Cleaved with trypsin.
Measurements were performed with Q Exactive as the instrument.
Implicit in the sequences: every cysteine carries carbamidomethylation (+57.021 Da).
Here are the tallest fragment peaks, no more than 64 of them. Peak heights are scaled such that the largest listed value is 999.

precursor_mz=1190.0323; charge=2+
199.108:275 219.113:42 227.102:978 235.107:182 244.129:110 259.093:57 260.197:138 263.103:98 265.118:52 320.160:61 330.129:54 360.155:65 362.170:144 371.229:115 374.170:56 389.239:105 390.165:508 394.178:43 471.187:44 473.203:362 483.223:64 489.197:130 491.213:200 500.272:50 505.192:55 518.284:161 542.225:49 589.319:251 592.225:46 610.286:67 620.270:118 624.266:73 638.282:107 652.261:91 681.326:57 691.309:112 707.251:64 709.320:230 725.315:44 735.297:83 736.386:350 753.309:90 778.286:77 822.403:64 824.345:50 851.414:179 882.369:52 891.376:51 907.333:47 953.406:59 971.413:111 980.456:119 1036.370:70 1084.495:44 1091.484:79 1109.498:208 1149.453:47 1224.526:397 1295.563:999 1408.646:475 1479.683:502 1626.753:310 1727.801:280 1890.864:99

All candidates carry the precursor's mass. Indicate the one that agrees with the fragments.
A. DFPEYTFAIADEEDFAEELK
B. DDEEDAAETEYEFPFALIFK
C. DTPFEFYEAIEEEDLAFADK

DFPEYTFAIADEEDFAEELK, option A. Matched b and y fragment ions: 22 for A, 0 for B and 1 for C.

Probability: 0.99
Identified fragments:
1295.563: y11
227.102: int. PE
390.165: int. PEY
1479.683: y13
1408.646: y12
1224.526: y10
736.386: y6
1626.753: y14
1727.801: y15
199.108: int. PE-CO
589.319: y5
709.320: int. PEYTFA
1109.498: y9
491.213: int. PEYT
235.107: a2
851.414: y7
518.284: y4
260.197: y2
489.197: b4
980.456: y8
371.229: y3-H2O
971.413: b8
638.282: int. PEYTF
389.239: y3
1890.864: y16
263.103: b2
652.261: b5
753.309: b6
735.297: b6-H2O
1091.484: y9-H2O
624.266: a5
360.155: b3
483.223: int. YTFA
320.160: int. TFA
953.406: b8-H2O
259.093: int. EE
374.170: int. FPE
330.129: int. AEE
265.118: int. YT
882.369: b7-H2O
500.272: y4-H2O
1084.495: b9
725.315: a6
471.187: b4-H2O
219.113: int. FA